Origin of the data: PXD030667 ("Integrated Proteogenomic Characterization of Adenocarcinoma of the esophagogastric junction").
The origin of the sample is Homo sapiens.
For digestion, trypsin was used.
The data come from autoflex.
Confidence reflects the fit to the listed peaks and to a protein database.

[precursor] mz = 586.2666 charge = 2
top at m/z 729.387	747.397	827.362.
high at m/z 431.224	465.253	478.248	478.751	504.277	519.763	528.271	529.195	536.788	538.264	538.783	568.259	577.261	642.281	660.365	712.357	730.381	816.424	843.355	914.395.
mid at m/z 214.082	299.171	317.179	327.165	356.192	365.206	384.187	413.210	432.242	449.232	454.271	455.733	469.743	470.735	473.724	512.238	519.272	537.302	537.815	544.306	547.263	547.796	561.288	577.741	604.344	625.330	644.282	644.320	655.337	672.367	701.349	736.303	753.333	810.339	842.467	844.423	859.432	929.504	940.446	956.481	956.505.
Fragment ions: y5 529.20, y6 642.28, y8 827.36, y9 940.45, y9^2+ 470.74, b8 730.38, y5-98 431.22, y6-98 544.31, y7-98 672.37, y8-98 729.39, y8-17 810.34, y9-98 842.47, y10-98 929.50, y10-98^2+ 465.25, b3-18 214.08, b4-18 327.17, b5-18 384.19, b6-18 512.24, b7-18 625.33, b8-18 712.36, p-18^2+ 577.26, int. LGQ 299.17
Match: GSSLGQISGAS[Phospho]K
Conf.: 85%
Alternatives: GSSLGQIS[Phospho]GASK, 15%
Same sequence; the site is what is uncertain.
Molecular formula: C44H79N14O21P | Monoisotopic mass: 1170.5282 Da | Bonds covered: 5 of 11 | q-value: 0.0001 | Protein match: Sodium channel protein type 7 subunit alpha (SCN7A, Q01118) | Position in protein: 904-915 | Species: Homo sapiens | Neutral mass: 1170.519 Da | Order taken from the database: G1-S3, G5-Q6, G9-K12